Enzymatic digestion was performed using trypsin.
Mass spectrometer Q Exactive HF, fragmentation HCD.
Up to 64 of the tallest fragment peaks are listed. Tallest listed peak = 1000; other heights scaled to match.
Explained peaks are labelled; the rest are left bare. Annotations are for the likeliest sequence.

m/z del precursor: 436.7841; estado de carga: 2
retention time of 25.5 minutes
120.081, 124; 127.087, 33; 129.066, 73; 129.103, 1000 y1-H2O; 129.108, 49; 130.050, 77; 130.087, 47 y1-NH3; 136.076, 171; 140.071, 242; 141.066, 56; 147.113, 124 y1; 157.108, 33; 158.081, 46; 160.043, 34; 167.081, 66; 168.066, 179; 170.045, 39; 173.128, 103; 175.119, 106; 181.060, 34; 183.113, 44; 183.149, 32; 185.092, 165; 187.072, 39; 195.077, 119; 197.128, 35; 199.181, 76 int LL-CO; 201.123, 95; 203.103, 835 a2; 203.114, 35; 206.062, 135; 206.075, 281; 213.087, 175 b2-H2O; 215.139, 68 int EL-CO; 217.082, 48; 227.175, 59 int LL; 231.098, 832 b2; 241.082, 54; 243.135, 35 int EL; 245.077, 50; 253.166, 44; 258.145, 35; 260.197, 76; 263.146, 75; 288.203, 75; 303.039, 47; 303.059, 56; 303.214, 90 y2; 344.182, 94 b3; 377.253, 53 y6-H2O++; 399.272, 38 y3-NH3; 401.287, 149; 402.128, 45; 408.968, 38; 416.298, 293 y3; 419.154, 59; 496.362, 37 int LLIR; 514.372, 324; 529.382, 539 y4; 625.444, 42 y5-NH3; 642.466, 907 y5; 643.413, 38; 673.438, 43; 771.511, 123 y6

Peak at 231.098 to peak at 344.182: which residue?
Delta = 113.084; match: leucine or isoleucine (L/I) (residue mass 113.084).

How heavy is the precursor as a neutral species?
871.554 Da [(m/z − 1.00728) × 2].

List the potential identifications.
TELLIRK 99%

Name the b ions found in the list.
b2 and b3.

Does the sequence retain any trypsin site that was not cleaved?
1 left uncut: after R6.